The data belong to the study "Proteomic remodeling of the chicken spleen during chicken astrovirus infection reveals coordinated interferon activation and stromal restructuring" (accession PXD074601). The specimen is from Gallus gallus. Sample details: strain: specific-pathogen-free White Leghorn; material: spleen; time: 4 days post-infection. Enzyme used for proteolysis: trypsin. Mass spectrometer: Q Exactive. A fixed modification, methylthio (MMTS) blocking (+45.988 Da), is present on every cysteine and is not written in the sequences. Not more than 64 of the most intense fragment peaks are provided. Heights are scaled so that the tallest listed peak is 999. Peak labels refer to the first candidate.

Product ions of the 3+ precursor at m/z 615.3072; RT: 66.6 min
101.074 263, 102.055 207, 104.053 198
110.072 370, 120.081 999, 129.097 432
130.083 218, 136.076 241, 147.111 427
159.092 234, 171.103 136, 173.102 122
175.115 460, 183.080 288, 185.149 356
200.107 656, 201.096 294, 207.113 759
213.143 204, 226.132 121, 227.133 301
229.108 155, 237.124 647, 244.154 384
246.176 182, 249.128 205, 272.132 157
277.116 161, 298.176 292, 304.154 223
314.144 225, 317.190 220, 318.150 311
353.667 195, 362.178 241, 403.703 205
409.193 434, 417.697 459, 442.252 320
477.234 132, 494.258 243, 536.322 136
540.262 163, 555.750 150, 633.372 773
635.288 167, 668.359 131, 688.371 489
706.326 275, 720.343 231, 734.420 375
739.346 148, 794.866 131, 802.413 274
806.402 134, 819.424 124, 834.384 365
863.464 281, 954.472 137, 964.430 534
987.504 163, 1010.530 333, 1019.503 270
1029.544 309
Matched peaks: y4 (536.322) | y5 (633.372) | y5^2 (317.190) | y6 (734.420) | y7 (863.464) | y8 (1010.530) | b2 (272.132) | b3 (409.193) | b5 (635.288) | b5^2 (318.150) | b6 (706.326) | b6^2 (353.667) | b7 (834.384) | b7^2 (417.697) | b9^2 (555.750) | b8-NH3 (964.430) | imm(E) (102.055) | imm(H) (110.072) | imm(F) (120.081) | imm(Y) (136.076)
Best candidate: DRHPEAQFETPYVVR [99%]
Chemical formula: C82H122N24O25
Share of listed intensity explained: 37%
Precursor neutral mass: 1842.900 Da
Residues the ladder does not order: D1-R2, P4-E5, Y12-R15
Another precursor seems to contribute: AQNLNPMVDVK (2+), giving b3 (314.144) | y6 (688.371) | y7 (802.413) | y9 (1029.544)